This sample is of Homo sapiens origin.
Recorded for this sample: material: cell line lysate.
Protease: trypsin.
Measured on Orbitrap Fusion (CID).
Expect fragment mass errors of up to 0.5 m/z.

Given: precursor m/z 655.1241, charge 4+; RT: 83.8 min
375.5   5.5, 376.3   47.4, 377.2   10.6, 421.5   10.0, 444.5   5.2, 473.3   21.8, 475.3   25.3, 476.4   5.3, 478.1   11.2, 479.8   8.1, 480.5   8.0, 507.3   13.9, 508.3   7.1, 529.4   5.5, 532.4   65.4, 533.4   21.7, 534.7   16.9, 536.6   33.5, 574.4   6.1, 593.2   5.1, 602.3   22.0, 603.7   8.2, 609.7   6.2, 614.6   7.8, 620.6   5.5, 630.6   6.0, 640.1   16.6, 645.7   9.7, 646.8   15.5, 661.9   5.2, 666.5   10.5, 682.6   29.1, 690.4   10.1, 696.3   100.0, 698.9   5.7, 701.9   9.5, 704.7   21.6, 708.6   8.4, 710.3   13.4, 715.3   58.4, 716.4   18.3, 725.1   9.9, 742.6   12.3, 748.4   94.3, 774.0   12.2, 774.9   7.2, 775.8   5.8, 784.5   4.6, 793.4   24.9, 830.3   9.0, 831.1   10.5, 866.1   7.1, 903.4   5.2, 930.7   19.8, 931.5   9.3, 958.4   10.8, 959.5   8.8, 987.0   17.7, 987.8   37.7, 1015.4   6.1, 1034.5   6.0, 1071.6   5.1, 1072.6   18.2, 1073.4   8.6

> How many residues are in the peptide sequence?
Peptide length = 20 residues.

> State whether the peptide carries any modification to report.
Yes, as follows: a TMT 6/10/11-plex tag on the N-terminus, carbamidomethylation on C4 and a TMT 6/10/11-plex tag on K20.

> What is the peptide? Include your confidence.
* (+229.16)-ILLC(+57.02)TGAIMEEQAAELLGVK(+229.16): 99%

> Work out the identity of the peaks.
m/z 376.3: y1
m/z 377.2: y1 isotope
m/z 475.3: y2
m/z 476.4: y2 isotope
m/z 479.8: y7^2 or b7^2
m/z 532.4: y3
m/z 533.4: y3 isotope
m/z 536.6: b8^2
m/z 666.5: b10^2
m/z 708.6: y11^2
m/z 774.0: y12^2
m/z 930.7: b15^2 or a7
m/z 958.4: b7 or y7
m/z 987.0: b16^2
m/z 1034.5: b17-H2O^2
m/z 1071.6: b8
m/z 1072.6: b18^2 or y18-H2O^2